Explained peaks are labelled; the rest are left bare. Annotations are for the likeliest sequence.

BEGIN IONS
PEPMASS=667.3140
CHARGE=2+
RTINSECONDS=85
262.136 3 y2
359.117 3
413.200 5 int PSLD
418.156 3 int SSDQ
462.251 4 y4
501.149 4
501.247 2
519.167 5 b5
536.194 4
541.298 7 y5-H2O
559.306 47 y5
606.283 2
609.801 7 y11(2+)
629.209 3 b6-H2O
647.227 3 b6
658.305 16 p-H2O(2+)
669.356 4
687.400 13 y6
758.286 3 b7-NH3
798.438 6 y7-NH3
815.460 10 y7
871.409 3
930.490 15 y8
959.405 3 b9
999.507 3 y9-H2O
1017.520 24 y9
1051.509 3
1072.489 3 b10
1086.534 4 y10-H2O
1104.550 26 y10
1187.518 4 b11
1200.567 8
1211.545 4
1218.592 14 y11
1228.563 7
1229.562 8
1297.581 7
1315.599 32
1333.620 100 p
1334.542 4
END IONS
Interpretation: DNSSDQKPSLDK, firm, 99%
Chemical formula: C53H88N16O24
Theoretical neutral mass: 1332.6157 Da
Precursor error: -1.7 ppm
Intensity explained: 78%
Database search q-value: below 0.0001
Measured neutral mass: 1332.613 Da
Order taken from the database: none

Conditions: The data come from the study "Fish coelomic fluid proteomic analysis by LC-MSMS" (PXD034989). Digestion of the proteins employed trypsin. Instrument | timsTOF Pro.